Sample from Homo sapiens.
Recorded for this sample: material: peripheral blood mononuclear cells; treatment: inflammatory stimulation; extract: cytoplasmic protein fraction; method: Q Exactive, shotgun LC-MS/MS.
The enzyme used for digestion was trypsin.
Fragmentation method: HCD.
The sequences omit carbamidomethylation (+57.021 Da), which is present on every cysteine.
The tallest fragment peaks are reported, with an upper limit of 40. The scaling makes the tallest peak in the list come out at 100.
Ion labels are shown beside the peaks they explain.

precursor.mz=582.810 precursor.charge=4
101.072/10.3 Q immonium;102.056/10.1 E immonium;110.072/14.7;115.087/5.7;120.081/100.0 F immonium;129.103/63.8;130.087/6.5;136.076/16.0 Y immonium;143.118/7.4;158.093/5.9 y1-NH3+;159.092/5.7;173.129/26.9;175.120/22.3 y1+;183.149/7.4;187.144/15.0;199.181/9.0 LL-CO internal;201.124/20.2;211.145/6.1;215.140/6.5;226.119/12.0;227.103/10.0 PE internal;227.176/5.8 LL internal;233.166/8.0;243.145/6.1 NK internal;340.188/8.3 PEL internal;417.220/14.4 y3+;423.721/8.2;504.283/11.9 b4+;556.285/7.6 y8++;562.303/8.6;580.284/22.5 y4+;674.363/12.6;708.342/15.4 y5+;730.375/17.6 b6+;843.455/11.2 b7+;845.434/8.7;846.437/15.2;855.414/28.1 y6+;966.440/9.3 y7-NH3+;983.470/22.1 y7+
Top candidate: LKFDPELLFNKQFQYQNR (near certain)
Formula: C109H162N28O29
Calculated monoisotopic mass: 2327.2063 Da
Intensity explained: 58%
Bond coverage: 10 of 17
Protein's organism: Homo sapiens